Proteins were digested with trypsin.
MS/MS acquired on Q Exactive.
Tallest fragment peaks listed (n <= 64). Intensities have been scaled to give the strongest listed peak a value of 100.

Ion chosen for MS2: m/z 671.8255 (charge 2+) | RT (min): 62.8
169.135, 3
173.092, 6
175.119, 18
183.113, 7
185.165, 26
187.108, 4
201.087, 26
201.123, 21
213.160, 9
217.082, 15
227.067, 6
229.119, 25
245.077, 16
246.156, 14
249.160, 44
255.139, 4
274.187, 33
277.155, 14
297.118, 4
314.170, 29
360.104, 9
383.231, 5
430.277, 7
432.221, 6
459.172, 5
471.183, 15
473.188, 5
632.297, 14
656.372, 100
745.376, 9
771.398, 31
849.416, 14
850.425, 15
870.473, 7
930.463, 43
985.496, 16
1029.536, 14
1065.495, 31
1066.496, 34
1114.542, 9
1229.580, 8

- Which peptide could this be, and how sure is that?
  LDEDVDPEAIAR (0.99)

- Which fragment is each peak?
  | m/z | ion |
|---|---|
| 656.372 | y6 |
| 771.398 | y7 |
| 314.170 | int(EAI) |
| 229.119 | b2 |
| 201.123 | a2 |
| 175.119 | y1 |
| 985.496 | y9 |
| 246.156 | y2 |
| 360.104 | int(DED) |
| 1114.542 | y10 |
| 1229.580 | y11 |
| 430.277 | y4 |
| 870.473 | y8 |
| 459.172 | int(DEDV) |
| 473.188 | b4 |

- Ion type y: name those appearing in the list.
  y1, y2, y4, y6, y7, y8, y9, y10 and y11.

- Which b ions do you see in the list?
  b2 and b4.

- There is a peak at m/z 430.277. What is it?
  Identity of m/z 430.277: y4 - the last 4 residues (AIAR), charge 1+.

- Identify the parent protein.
  Cell division cycle protein 48 (THAPSDRAFT_267952, B8BPW0, Thalassiosira pseudonana), residues 388 to 399 (not unique: other genes encoding it, 1).